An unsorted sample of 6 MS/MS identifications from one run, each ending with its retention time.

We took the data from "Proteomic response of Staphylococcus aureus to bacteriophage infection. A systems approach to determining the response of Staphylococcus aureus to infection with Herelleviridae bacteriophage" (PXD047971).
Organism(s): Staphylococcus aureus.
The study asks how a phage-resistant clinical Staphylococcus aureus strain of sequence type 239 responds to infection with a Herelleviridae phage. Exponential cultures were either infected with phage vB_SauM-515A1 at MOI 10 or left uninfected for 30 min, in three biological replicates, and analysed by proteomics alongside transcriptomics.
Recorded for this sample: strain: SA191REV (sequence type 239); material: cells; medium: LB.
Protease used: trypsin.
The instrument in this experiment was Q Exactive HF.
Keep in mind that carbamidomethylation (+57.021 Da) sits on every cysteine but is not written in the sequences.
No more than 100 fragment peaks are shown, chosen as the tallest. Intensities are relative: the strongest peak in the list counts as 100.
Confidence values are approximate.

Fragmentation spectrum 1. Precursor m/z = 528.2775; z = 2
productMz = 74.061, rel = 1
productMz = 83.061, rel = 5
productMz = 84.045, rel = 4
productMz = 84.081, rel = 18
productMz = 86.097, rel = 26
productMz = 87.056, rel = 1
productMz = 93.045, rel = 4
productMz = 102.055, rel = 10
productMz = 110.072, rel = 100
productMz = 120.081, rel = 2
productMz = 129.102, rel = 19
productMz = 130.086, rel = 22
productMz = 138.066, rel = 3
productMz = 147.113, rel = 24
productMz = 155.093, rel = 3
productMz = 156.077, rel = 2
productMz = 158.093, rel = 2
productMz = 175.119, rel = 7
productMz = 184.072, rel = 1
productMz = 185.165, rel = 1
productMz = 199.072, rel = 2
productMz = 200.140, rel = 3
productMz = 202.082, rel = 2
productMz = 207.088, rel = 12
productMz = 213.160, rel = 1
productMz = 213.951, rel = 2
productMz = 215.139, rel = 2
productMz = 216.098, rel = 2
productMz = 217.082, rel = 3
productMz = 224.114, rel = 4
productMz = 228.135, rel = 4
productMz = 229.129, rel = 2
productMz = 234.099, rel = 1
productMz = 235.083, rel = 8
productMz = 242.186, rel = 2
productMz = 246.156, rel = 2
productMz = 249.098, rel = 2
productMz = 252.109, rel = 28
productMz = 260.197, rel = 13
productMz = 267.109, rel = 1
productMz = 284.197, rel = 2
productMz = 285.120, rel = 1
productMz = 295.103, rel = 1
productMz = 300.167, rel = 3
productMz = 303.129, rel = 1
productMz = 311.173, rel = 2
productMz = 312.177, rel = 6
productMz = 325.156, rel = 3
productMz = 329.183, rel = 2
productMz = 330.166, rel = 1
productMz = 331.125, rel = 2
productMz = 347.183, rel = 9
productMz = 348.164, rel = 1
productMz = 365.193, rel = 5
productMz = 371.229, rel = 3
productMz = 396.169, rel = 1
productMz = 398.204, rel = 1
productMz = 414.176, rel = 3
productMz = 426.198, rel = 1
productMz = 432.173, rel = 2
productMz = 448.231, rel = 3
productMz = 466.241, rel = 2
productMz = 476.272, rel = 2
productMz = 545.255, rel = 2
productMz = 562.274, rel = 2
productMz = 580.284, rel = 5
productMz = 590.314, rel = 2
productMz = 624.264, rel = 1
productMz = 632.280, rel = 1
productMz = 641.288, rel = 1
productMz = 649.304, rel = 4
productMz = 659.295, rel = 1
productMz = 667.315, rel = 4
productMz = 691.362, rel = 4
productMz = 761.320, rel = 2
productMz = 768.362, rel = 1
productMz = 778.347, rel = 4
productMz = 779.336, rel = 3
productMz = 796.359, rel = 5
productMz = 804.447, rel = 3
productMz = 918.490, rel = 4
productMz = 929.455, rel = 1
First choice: HNLTNSEIK (firm)
Peak identities: 147.113 [y1] | 260.197 [y2] | 476.272 [y4] | 590.314 [y5] | 691.362 [y6] | 804.447 [y7] | 918.490 [y8] | 252.109 [b2] | 365.193 [b3] | 466.241 [b4] | 580.284 [b5] | 667.315 [b6] | 796.359 [b7] | 129.102 [y1-H2O] | 130.086 [y1-NH3] | 242.186 [y2-H2O] | 371.229 [y3-H2O] | 234.099 [b2-H2O] | 235.083 [b2-NH3] | 347.183 [b3-H2O] | 348.164 [b3-NH3] | 448.231 [b4-H2O] | 562.274 [b5-H2O] | 649.304 [b6-H2O] | 325.156 [b6-H2O 2+] | 778.347 [b7-H2O] | 779.336 [b7-NH3] | 224.114 [a2] | 768.362 [a7] | 184.072 [int(NS-H2O)] | 199.072 [int(SE-H2O)] | 200.140 [int(NL-CO)] | 202.082 [int(NS)] | 215.139 [int(LT)] | 216.098 [int(TN)] | 217.082 [int(SE)] | 228.135 [int(NL)] | 285.120 [int(TNS-H2O)] | 303.129 [int(TNS)] | 311.173 [int(NLT-H2O)] | 329.183 [int(NLT)] | 330.166 [int(SEI)] | 331.125 [int(NSE)] | 432.173 [int(TNSE)] | 74.061 [imm. T] | 84.045 [imm. E-H2O] | 84.081 [imm. K-NH3] | 86.097 [imm. L/I] | 87.056 [imm. N] | 102.055 [imm. E] | 110.072 [imm. H]
RT: 35.8 min

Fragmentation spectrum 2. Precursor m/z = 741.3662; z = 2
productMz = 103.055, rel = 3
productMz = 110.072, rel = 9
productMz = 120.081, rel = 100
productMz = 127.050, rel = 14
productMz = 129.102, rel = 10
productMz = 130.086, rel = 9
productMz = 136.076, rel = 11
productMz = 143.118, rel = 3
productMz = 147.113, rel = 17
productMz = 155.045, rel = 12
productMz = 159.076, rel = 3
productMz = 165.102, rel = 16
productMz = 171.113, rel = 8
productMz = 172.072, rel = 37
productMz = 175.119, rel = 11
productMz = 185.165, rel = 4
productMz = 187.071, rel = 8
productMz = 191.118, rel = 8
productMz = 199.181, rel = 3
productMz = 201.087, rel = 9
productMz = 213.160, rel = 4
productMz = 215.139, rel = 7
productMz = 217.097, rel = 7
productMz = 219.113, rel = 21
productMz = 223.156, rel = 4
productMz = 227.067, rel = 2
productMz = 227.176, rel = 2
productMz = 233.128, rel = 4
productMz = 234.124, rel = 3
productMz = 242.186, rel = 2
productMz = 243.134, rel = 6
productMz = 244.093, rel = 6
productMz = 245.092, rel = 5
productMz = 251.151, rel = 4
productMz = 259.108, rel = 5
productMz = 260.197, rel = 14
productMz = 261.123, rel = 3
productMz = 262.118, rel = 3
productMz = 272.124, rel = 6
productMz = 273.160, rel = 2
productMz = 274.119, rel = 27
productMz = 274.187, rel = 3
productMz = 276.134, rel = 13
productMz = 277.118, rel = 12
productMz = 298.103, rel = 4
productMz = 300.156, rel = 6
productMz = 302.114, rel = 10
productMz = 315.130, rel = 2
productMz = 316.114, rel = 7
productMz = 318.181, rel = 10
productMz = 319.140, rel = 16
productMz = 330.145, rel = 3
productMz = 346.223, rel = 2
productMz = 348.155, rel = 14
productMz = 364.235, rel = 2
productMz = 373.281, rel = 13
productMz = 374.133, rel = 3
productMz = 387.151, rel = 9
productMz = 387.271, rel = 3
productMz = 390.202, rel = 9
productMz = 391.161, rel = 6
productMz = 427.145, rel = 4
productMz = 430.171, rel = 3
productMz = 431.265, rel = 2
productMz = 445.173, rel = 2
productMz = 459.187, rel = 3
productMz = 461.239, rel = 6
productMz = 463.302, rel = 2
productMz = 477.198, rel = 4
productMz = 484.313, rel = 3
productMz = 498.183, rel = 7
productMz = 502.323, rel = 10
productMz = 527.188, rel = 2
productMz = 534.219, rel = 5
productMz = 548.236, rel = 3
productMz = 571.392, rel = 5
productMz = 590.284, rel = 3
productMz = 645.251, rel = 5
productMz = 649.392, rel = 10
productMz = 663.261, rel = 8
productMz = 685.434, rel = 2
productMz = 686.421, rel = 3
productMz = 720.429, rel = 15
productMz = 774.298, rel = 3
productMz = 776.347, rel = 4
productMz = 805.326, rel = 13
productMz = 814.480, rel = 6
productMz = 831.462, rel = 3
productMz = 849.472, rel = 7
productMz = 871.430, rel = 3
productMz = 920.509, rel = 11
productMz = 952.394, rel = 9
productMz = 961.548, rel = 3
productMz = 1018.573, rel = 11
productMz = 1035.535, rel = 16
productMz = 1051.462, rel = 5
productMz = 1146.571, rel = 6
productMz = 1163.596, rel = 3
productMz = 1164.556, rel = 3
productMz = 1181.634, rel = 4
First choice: GNFQDAEAFELLK (firm)
Peak identities: 147.113 [y1] | 260.197 [y2] | 373.281 [y3] | 502.323 [y4] | 649.392 [y5] | 720.429 [y6] | 849.472 [y7] | 920.509 [y8] | 1035.535 [y9] | 1163.596 [y10] | 172.072 [b2] | 319.140 [b3] | 129.102 [y1-H2O] | 130.086 [y1-NH3] | 242.186 [y2-H2O] | 484.313 [y4-H2O] | 831.462 [y7-H2O] | 1146.571 [y10-NH3] | 155.045 [b2-NH3] | 302.114 [b3-NH3] | 430.171 [b4-NH3] | 272.124 [int(AEA)] | 298.103 [int(DAE-H2O)] | 315.130 [int(QDA)] | 316.114 [int(DAE)] | 330.145 [int(EAF-H2O)] | 348.155 [int(EAF)] | 387.151 [int(DAEA)] | 390.202 [int(FEL)] | 391.161 [int(FQD)] | 461.239 [int(AFEL)] | 477.198 [int(EAFE)] | 120.081 [imm. F]
Apparently also in the isolation window: LGEYGFQNALIVR/2 at m/z 740.40, with 171.113 [b2] | 175.119 [y1] | 274.187 [y2] | 300.156 [b3] | 387.271 [y3] | 571.392 [y5] | 685.434 [y6]
RT: 89.9 min

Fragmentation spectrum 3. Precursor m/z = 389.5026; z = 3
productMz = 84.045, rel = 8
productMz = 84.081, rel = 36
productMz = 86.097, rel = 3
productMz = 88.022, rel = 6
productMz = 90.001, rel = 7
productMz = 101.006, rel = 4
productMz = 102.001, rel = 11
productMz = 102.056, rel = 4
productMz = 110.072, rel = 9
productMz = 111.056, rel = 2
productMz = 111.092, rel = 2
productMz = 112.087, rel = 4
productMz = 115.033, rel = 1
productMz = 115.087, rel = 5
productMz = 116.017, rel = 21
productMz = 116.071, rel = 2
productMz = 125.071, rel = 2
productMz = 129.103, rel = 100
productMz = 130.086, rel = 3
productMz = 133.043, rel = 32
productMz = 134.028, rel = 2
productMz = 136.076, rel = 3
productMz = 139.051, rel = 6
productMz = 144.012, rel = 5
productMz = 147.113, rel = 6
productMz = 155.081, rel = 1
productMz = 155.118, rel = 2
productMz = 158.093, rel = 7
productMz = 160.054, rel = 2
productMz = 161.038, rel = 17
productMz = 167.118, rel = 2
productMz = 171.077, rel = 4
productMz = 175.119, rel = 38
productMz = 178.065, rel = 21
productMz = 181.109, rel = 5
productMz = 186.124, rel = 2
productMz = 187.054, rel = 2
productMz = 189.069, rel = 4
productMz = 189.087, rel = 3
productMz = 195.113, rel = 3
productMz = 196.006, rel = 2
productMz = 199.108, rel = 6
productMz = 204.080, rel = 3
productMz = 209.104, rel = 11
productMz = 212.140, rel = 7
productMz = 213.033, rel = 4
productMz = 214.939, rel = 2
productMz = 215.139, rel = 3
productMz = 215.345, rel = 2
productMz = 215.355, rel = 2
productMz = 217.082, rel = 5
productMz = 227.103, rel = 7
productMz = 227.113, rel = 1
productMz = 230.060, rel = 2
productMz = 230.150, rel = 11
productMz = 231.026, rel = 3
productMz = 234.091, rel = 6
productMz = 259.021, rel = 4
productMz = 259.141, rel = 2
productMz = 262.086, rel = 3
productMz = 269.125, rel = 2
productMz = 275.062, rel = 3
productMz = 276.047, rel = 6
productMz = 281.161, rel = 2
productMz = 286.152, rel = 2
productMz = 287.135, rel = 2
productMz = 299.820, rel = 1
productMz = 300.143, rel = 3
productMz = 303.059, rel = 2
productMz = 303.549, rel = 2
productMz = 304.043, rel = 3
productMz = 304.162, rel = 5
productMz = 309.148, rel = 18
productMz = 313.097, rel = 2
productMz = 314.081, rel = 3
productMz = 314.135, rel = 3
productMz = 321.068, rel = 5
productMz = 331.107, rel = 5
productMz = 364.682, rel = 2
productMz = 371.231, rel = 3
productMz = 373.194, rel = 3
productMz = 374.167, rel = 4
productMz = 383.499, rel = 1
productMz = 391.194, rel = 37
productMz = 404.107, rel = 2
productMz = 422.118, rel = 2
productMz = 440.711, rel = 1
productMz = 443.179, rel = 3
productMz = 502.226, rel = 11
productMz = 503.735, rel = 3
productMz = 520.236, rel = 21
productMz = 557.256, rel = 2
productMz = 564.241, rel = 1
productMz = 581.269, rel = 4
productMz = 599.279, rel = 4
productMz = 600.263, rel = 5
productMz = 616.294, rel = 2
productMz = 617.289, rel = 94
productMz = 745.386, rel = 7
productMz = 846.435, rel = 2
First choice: CCTKPESER (firm)
Peak identities: 175.119 [y1] | 304.162 [y2] | 391.194 [y3] | 520.236 [y4] | 617.289 [y5] | 309.148 [y5 2+] | 745.386 [y6] | 373.194 [y6 2+] | 846.435 [y7] | 503.735 [y8 2+] | 321.068 [b2] | 422.118 [b3] | 158.093 [y1-NH3] | 286.152 [y2-H2O] | 287.135 [y2-NH3] | 374.167 [y3-NH3] | 502.226 [y4-H2O] | 599.279 [y5-H2O] | 600.263 [y5-NH3] | 300.143 [y5-H2O 2+] | 364.682 [y6-NH3 2+] | 303.059 [b2-H2O] | 404.107 [b3-H2O] | 133.043 [a1] | 383.499 [p-H2O 3+] | 189.087 [int(ES-CO)] | 199.108 [int(PE-CO)] | 212.140 [int(TK-H2O)] | 217.082 [int(ES)] | 227.103 [int(PE)] | 230.150 [int(TK)] | 234.091 [int(CT-CO)] | 262.086 [int(CT)] | 314.135 [int(PES)] | 443.179 [int(PESE)] | 84.045 [imm. E-H2O] | 84.081 [imm. K-NH3] | 102.056 [imm. E] | 112.087 [imm. R-NH3]
RT: 26.8 min

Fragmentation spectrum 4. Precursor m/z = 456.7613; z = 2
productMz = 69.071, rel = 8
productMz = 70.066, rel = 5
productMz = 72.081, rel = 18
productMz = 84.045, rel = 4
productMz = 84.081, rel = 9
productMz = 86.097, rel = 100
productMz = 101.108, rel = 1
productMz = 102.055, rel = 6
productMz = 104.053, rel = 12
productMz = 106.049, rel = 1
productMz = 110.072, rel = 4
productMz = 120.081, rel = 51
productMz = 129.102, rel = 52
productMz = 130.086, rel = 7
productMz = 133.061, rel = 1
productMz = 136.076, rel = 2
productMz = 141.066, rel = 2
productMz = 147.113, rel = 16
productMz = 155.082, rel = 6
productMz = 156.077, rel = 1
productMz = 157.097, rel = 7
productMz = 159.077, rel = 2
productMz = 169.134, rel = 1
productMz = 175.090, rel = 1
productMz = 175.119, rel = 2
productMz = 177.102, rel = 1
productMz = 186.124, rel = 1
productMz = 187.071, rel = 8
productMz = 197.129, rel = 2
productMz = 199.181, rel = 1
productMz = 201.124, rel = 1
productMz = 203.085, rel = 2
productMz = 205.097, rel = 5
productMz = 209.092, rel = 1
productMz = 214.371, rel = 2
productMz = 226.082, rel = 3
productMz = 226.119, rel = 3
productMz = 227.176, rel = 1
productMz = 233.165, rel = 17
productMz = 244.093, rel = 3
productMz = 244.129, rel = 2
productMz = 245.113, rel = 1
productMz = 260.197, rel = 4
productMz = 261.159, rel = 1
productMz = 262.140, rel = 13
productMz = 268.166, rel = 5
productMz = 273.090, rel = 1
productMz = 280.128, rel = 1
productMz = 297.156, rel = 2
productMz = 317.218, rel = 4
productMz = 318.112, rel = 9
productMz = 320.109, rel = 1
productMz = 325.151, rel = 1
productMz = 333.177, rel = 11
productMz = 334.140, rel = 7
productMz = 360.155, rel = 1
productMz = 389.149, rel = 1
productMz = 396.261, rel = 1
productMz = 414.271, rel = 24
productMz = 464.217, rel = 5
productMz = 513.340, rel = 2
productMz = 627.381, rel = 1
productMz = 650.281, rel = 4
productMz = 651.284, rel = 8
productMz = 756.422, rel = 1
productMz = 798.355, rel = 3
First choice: GVENVPGLK (firm)
Peak identities: 147.113 [y1] | 260.197 [y2] | 317.218 [y3] | 414.271 [y4] | 513.340 [y5] | 627.381 [y6] | 756.422 [y7] | 157.097 [b2] | 130.086 [y1-NH3] | 396.261 [y4-H2O] | 129.102 [a2] | 155.082 [int(PG)] | 169.134 [int(VP-CO)] | 197.129 [int(VP)] | 226.082 [int(EN-H2O)] | 244.093 [int(EN)] | 268.166 [int(PGL)] | 70.066 [imm. P] | 72.081 [imm. V] | 84.045 [imm. E-H2O] | 84.081 [imm. K-NH3] | 86.097 [imm. L/I] | 101.108 [imm. K] | 102.055 [imm. E]
RT: 54.3 min

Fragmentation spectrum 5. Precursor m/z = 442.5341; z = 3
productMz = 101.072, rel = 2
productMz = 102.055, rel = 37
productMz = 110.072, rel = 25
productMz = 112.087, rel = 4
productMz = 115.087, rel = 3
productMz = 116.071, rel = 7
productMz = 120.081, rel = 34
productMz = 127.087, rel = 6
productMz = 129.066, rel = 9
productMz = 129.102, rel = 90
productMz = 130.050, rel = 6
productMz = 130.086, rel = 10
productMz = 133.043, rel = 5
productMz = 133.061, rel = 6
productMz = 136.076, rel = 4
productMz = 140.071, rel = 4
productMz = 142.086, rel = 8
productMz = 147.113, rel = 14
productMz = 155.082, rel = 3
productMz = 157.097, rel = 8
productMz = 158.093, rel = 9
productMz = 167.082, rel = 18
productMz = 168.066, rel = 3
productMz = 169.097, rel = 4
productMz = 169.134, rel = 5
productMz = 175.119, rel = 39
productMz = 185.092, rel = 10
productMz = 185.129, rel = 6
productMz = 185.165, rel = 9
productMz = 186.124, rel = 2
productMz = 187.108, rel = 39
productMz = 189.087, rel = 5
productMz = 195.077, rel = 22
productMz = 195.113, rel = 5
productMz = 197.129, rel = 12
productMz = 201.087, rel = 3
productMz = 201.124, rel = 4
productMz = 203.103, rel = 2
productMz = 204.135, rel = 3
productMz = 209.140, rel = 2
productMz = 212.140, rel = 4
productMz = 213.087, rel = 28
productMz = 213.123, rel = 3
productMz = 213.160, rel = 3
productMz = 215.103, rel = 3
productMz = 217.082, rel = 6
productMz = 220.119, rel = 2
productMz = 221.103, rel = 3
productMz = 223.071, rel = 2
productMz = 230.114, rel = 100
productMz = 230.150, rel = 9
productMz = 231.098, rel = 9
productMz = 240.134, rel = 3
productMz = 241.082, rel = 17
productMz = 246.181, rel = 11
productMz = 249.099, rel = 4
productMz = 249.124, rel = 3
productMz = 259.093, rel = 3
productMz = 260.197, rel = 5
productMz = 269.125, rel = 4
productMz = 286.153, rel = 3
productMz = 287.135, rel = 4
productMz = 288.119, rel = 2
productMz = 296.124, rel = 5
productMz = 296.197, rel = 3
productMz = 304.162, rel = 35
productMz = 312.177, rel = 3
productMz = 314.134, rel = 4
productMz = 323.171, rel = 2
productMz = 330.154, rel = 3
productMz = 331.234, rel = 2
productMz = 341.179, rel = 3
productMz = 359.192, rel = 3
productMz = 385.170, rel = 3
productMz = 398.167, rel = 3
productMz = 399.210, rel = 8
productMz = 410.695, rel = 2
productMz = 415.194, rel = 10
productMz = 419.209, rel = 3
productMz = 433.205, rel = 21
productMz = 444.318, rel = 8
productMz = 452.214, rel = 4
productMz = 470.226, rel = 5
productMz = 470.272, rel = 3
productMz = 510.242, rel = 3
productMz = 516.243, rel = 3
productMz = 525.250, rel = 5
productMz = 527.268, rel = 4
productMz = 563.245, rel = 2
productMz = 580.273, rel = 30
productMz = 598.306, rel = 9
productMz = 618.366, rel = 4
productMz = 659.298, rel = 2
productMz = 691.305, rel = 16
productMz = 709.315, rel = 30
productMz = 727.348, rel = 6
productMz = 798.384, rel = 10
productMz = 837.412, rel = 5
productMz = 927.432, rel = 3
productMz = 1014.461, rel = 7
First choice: EEETKEFEER (firm)
Peak identities: 175.119 [y1] | 304.162 [y2] | 433.205 [y3] | 580.273 [y4] | 709.315 [y5] | 837.412 [y6] | 419.209 [y6 2+] | 259.093 [b2] | 158.093 [y1-NH3] | 286.153 [y2-H2O] | 287.135 [y2-NH3] | 415.194 [y3-H2O] | 563.245 [y4-NH3] | 691.305 [y5-H2O] | 410.695 [y6-NH3 2+] | 525.250 [y8-H2O 2+] | 241.082 [b2-H2O] | 102.055 [a1] | 231.098 [a2] | 341.179 [int(ETK-H2O)] | 359.192 [int(ETK)] | 112.087 [imm. R-NH3] | 120.081 [imm. F]
Apparently also in the isolation window: DVPSEAEAQSHR/3 at m/z 442.54, with 215.103 [b2] | 312.177 [y2] | 399.210 [y3] | 527.268 [y4] | 598.306 [y5] | 727.348 [y6] | 798.384 [y7] | 927.432 [y8] | 1014.461 [y9]
RT: 38.5 min

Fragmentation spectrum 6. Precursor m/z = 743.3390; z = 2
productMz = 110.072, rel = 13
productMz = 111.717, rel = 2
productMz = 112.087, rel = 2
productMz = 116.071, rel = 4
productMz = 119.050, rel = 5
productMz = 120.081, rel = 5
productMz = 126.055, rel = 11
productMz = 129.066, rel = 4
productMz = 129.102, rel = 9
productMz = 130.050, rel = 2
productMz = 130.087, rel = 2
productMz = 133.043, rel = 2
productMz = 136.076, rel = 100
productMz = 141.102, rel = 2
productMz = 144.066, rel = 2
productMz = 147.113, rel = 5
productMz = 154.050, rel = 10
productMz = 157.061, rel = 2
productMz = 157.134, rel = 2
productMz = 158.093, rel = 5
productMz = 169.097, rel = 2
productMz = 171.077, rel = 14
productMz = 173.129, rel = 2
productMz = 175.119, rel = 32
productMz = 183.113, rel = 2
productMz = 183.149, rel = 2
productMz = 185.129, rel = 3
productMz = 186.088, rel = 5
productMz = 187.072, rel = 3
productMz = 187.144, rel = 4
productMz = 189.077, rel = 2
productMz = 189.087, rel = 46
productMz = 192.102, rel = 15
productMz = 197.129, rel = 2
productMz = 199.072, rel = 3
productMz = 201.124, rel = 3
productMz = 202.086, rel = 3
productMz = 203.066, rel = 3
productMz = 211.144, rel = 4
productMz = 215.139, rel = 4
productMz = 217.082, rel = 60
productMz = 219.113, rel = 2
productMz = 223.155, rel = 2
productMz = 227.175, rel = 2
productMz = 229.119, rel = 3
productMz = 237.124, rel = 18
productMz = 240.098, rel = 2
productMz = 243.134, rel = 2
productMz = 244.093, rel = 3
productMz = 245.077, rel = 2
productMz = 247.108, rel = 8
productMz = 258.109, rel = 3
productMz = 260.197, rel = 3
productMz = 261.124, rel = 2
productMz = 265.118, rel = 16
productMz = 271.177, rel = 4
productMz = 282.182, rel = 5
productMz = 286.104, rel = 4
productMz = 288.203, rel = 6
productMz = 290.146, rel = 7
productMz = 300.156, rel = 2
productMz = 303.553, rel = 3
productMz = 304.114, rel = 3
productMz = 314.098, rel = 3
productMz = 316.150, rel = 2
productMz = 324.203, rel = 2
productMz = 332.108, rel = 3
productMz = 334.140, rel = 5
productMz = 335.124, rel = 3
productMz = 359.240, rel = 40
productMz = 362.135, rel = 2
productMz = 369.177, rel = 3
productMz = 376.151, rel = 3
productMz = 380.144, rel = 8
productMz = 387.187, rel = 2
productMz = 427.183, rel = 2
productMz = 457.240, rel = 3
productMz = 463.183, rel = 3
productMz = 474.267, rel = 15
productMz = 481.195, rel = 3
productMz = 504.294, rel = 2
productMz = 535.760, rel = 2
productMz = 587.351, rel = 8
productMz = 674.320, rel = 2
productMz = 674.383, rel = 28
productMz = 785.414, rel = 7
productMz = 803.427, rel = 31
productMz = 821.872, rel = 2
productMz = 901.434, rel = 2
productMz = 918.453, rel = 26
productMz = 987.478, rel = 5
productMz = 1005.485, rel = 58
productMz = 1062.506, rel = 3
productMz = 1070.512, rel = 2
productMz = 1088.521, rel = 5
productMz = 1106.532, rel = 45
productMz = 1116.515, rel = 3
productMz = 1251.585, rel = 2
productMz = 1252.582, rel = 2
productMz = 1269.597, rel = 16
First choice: SEYTSDESIDALR (firm)
Peak identities: 175.119 [y1] | 288.203 [y2] | 359.240 [y3] | 474.267 [y4] | 587.351 [y5] | 674.383 [y6] | 803.427 [y7] | 918.453 [y8] | 1005.485 [y9] | 1106.532 [y10] | 1269.597 [y11] | 217.082 [b2] | 380.144 [b3] | 481.195 [b4] | 158.093 [y1-NH3] | 271.177 [y2-NH3] | 457.240 [y4-NH3] | 785.414 [y7-H2O] | 901.434 [y8-NH3] | 987.478 [y9-H2O] | 1088.521 [y10-H2O] | 1251.585 [y11-H2O] | 199.072 [b2-H2O] | 362.135 [b3-H2O] | 463.183 [b4-H2O] | 189.087 [a2] | 157.134 [int(AL-CO)] | 173.129 [int(SI-CO)] | 183.113 [int(SI-H2O)] | 185.129 [int(AL)] | 187.072 [int(DA)] | 201.124 [int(SI)] | 203.066 [int(SD)] | 229.119 [int(ID)] | 237.124 [int(YT-CO)] | 245.077 [int(DE)] | 247.108 [int(YT-H2O)] | 265.118 [int(YT)] | 286.104 [int(TSD-H2O)] | 300.156 [int(IDA)] | 304.114 [int(TSD)] | 314.098 [int(SDE-H2O)] | 316.150 [int(SID)] | 332.108 [int(SDE)] | 387.187 [int(SIDA)] | 112.087 [imm. R-NH3] | 136.076 [imm. Y] | 1252.582 [y11-H2O 13C]
RT: 62.3 min